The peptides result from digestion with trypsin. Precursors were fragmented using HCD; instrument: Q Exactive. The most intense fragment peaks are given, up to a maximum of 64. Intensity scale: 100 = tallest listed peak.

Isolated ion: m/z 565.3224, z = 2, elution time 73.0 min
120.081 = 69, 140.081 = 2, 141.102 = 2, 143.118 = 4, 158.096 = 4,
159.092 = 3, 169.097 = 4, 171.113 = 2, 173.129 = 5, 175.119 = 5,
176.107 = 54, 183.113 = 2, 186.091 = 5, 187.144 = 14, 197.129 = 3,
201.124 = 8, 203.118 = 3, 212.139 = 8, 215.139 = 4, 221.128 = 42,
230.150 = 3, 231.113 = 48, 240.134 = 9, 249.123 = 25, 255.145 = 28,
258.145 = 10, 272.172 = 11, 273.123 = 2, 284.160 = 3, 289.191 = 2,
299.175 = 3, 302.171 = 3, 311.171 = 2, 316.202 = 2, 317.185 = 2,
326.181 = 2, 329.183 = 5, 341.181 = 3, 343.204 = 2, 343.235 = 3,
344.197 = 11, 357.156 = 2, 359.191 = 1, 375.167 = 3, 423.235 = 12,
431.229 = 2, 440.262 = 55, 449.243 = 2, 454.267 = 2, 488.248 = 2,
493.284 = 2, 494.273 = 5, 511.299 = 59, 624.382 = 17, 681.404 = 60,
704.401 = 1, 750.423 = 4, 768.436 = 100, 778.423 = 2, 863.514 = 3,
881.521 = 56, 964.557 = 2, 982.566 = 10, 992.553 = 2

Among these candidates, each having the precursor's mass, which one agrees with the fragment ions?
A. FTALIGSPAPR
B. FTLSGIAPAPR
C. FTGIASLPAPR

B
Counting the matched b and y ions gives 7 for A, 11 for B and 7 for C.

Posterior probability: 0.99
Peak labels: 120.081 [imm. F]; 141.102 [AP-CO internal]; 143.118 [GI-CO internal]; 169.097 [AP internal]; 171.113 [GI internal]; 173.129 [LS-CO internal]; 175.119 [y_1]; 183.113 [LS-H2O internal]; 187.144 [TL-CO internal]; 197.129 [TL-H2O internal]; 201.124 [LS internal]; 215.139 [TL internal]; 221.128 [a_2]; 231.113 [b_2-H2O]; 240.134 [APA internal]; 249.123 [b_2]; 255.145 [y_2-NH3]; 258.145 [LSG internal]; 272.172 [y_2]; 284.160 [TLS-H2O internal]; 302.171 [TLS internal]; 326.181 [y_3-NH3]; 329.183 [SGIA internal]; 344.197 [b_3-H2O]; 359.191 [TLSG internal]; 423.235 [y_4-NH3]; 431.229 [b_4-H2O]; 440.262 [y_4]; 449.243 [b_4]; 488.248 [b_5-H2O]; 494.273 [y_5-NH3]; 511.299 [y_5]; 624.382 [y_6]; 681.404 [y_7]; 750.423 [y_8-H2O]; 768.436 [y_8]; 863.514 [y_9-H2O]; 881.521 [y_9]; 964.557 [y_10-H2O]; 982.566 [y_10]